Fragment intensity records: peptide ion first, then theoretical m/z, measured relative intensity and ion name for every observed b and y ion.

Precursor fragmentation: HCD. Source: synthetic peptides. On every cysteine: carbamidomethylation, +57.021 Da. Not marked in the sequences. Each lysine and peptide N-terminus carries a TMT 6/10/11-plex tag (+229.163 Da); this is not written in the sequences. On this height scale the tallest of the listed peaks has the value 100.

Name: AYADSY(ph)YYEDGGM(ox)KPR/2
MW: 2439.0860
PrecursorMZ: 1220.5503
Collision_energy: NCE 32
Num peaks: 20
175.119 6 y1
272.172 29 y2
301.207 38 b1
464.271 37 b2
535.308 24 b3
629.430 9 y3
650.335 100 b4
737.367 11 b5
890.508 64 y6
895.887 5 y12++
980.396 6 b6
1005.535 8 y7
1133.494 3 b15++
1134.578 4 y8
1143.460 14 b7
1297.641 5 y9
1306.523 3 b8
1435.566 7 b9
1550.593 37 b10
1790.766 6 y12

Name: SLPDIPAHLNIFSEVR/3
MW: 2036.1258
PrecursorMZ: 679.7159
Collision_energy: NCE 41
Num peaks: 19
175.119 17 y1
274.187 20 y2
317.202 15 b1
430.286 34 b2
490.262 4 y4
530.803 8 b8++
557.804 5 y9++
637.330 13 y5
642.366 100 b4
644.367 4 b10++
750.414 10 y6
755.450 38 b5
852.503 8 b6
864.457 42 y7
923.540 26 b7
977.541 33 y8
1114.600 6 y9
1185.637 6 y10
1282.690 10 y11

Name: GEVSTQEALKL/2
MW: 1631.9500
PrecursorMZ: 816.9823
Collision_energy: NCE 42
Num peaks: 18
287.192 24 b1
416.234 100 b2
489.360 46 y2
515.303 42 b3
602.335 31 b4
602.444 19 y3
673.481 20 y4
703.382 16 b5
751.435 5 b10++
802.524 9 y5
831.441 22 b6
930.582 5 y6
960.484 39 b7
1031.521 28 b8
1118.662 7 y8
1144.605 13 b9
1217.730 2 y9
1346.773 3 y10

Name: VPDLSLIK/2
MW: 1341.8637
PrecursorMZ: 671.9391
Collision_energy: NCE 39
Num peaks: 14
329.239 100 b1
376.276 41 y1
489.360 25 y2
507.823 4 y7++
541.318 26 b3
602.444 11 y3
654.402 5 b4
689.476 14 y4
741.434 7 b5
802.560 32 y5
854.518 8 b6
917.587 5 y6
967.603 6 b7
1014.640 83 y7

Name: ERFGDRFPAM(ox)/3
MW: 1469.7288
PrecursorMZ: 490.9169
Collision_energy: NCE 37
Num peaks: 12
166.053 36 y1
237.090 6 y2
258.161 33 b2++
334.143 9 y3
359.213 24 b1
360.206 6 b4++
417.719 100 b5++
495.770 21 b6++
617.830 12 b8++
637.313 6 y5
653.349 18 b9++
834.431 15 b5

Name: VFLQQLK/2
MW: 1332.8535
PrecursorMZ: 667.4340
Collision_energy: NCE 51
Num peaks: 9
329.239 100 b1
376.276 29 y1
476.307 63 b2
489.360 12 y2
589.391 20 b3
617.418 4 y3
717.450 10 b4
745.477 2 y4
845.508 2 b5

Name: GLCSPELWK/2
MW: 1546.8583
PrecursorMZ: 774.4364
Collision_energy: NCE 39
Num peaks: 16
287.192 70 b1
376.276 100 y1
400.276 53 b2
451.271 2 y5++
560.306 55 b3
562.355 60 y2
647.338 43 b4
675.439 27 y3
804.482 5 y4
873.434 50 b6
901.534 36 y5
986.518 27 b7
988.567 13 y6
1148.597 8 y7
1172.597 7 b8
1261.681 2 y8

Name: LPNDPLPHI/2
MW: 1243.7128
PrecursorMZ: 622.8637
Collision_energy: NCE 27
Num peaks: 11
269.161 9 y2
343.254 14 b1
366.214 92 y3
479.298 1 y4
554.350 1 b3
557.316 27 b8++
576.350 57 y5
669.377 100 b4
766.430 2 b5
879.514 52 b6
902.473 4 y8

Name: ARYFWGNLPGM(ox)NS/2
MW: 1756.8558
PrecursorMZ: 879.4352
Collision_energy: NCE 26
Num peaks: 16
220.093 3 y2
367.128 6 y3
424.150 4 y4
457.308 4 b2
521.202 100 y5
562.796 3 b7++
619.338 20 b8++
634.286 10 y6
667.864 9 b9++
696.375 13 b10++
767.440 7 b4
769.892 24 b11++
826.914 32 b12++
953.519 7 b5
1124.584 9 b7
1237.668 49 b8

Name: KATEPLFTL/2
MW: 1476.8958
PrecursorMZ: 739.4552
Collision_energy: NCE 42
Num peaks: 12
132.102 4 y1
233.150 13 y2
444.781 61 b4++
493.302 100 y4
549.850 37 b6++
587.428 12 b1
623.384 4 b7++
658.465 6 b2
759.513 6 b3
888.555 14 b4
985.608 3 b5
1098.692 4 b6

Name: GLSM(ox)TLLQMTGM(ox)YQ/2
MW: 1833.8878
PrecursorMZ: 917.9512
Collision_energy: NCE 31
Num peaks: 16
147.076 39 y1
310.140 100 y2
400.276 7 b2
457.175 13 y3
487.308 9 b3
514.197 11 y4
615.244 18 y5
634.343 10 b4
735.391 28 b5
746.285 8 y6
848.475 80 b6
961.559 83 b7
1089.618 68 b8
1220.658 28 b9
1321.706 22 b10
1378.727 10 b11

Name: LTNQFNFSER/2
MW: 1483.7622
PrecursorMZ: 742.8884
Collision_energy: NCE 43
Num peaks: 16
175.119 100 y1
304.162 11 y2
343.254 56 b1
391.194 12 y3
444.302 32 b2
521.241 6 y8++
538.262 10 y4
558.345 41 b3
652.305 7 y5
686.403 47 b4
799.373 9 y6
833.472 14 b5
927.432 4 y7
947.515 14 b6
1041.475 5 y8
1142.522 10 y9